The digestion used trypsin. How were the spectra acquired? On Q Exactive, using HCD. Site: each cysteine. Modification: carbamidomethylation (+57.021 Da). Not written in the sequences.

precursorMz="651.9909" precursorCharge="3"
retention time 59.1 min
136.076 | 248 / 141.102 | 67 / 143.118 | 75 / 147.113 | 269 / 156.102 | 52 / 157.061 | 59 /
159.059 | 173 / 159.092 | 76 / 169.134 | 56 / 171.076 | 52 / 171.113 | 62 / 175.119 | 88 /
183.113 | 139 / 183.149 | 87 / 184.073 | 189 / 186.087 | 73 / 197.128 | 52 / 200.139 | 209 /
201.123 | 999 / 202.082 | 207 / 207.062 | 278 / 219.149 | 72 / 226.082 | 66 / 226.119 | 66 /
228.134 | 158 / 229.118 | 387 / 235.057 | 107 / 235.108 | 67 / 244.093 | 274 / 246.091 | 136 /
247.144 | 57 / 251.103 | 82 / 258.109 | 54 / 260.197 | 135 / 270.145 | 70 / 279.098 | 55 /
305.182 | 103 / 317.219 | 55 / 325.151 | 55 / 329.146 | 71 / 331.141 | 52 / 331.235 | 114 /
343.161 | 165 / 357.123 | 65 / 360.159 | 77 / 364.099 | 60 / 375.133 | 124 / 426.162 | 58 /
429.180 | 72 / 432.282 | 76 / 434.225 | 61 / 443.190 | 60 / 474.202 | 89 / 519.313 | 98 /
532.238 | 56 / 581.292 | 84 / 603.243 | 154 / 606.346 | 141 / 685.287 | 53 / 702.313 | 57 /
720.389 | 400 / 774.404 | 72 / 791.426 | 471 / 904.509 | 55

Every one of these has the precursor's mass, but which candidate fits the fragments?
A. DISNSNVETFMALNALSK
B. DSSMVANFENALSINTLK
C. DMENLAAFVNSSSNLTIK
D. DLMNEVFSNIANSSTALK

Select D (DLMNEVFSNIANSSTALK). The number of matched b and y ions is 2 for A, 2 for B, 3 for C and 14 for D.

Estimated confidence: near certain
Fragment matches: a2 at 201.123; y8 at 791.426; y7 at 720.389; b2 at 229.118; int NE at 244.093; y1 at 147.113; int NI-CO at 200.139; int SN at 202.082; int SN-H2O at 184.073; int NEV at 343.161; int NI at 228.134; b5 at 603.243; y6 at 606.346; int MN at 246.091; y2 at 260.197; int MNE at 375.133; y3 at 331.235; y5 at 519.313; b4 at 474.202; b3 at 360.159; y4 at 432.282; int AN at 186.087; int VF-CO at 219.149; y8-NH3 at 774.404; int FS at 235.108; int NE-H2O at 226.082; int MNE-H2O at 357.123; b6 at 702.313; int VF at 247.144; y9 at 904.509; int NEV-H2O at 325.151; b6-NH3 at 685.287